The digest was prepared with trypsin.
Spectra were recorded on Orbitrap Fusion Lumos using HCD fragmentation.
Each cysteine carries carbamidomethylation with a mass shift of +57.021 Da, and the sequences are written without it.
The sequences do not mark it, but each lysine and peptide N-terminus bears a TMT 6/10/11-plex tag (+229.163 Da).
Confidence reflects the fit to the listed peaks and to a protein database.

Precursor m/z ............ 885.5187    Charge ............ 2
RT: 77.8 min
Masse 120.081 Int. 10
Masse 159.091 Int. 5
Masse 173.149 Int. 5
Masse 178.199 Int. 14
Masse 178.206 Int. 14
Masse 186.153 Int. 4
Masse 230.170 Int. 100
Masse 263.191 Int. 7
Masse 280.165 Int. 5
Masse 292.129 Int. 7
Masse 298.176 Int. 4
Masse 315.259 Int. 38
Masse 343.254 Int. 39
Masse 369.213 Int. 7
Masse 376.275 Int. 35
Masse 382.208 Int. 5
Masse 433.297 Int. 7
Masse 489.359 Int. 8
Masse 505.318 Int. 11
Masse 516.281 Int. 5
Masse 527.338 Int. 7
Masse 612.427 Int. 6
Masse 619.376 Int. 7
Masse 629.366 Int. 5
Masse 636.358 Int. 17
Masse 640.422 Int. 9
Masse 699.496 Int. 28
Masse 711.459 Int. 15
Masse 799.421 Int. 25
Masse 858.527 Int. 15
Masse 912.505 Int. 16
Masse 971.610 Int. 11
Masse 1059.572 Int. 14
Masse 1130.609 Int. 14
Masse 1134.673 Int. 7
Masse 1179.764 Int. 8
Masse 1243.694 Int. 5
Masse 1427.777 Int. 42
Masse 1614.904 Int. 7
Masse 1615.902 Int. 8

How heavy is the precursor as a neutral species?
1769.023 Da; that is (m/z − 1.00728) times 2.

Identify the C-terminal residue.
Lysine, i.e. K.

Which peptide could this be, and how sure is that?
1. LPSLAFLYMEK (prob. 99%)

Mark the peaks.
- Imm-F, 120.081
- cleaved tag, 230.170
- int(PSL-H2O), 280.165
- int(PSL), 298.176
- a1, 315.259
- b1, 343.254
- int(PSLA), 369.213
- y1, 376.275
- y2, 505.318
- int(PSLAF), 516.281
- b3, 527.338
- a4, 612.427
- int(PSLAFL), 629.366
- y3, 636.358
- b4, 640.422
- b5, 711.459
- y4, 799.421
- b6, 858.527
- y5, 912.505
- b7, 971.610
- y6, 1059.572
- y7, 1130.609
- b8, 1134.673
- y8, 1243.694
- y10, 1427.777

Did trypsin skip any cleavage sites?
There are none.

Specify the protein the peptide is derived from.
Prolargin (Prelp, Q9JK53), residues 145 to 155.

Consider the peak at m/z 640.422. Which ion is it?
The peak at m/z 640.422 comes from b4, that is, the first 4 residues (LPSL), charge 1+.